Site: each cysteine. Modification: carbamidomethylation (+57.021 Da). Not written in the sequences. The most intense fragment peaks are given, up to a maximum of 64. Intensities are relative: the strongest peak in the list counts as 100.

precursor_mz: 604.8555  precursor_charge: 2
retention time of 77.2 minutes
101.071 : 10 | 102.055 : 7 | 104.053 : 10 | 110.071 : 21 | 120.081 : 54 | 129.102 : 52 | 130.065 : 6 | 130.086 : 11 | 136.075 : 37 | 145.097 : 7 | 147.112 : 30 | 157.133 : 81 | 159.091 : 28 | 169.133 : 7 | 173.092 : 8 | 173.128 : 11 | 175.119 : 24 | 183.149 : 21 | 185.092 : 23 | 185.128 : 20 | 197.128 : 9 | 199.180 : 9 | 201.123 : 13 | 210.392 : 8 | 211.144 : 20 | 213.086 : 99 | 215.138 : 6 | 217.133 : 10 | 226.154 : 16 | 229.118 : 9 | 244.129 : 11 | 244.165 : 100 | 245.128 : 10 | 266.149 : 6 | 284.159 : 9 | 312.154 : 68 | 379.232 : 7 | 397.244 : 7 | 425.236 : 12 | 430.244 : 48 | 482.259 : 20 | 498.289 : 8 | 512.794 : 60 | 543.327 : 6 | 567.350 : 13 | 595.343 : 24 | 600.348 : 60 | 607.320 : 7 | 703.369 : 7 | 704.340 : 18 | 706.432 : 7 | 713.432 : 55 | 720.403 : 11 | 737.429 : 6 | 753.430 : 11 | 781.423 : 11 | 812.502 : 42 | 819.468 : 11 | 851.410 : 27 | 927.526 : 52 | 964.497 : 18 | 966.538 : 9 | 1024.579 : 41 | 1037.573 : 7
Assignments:
147.112 y1+
244.165 y2+
430.244 y3+
543.327 y4+
600.348 y5+
713.432 y6+
812.502 y7+
927.526 y8+
1024.579 y9+
512.794 y9++
185.128 b2+
129.102 y1-H2O+
130.086 y1-NH3+
226.154 y2-H2O+
157.133 a2+
183.149 internal-LP-CO
185.092 internal-PD-CO
211.144 internal-LP
213.086 internal-PD
312.154 internal-PDV
425.236 internal-LPDV
482.259 internal-PDVLG
595.343 internal-PDVLGI
159.091 imm W
Candidates, best first:
1. ALPDVLGIWPK - 0.99
Chemical formula: C59H93N13O14 | Monoisotopic mass: 1207.6965 Da | Explained intensity: 67% | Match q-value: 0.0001 | Observed mass: 1207.696 Da | Order not shown by the fragments: A1-L2

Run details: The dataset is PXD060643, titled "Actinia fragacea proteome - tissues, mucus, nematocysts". Sample: Actinia fragacea. Sample details: material: nematocysts; extract: SDT buffer protein extract, trypsin digest. Digestion: trypsin. The measurements were made on Q Exactive HF.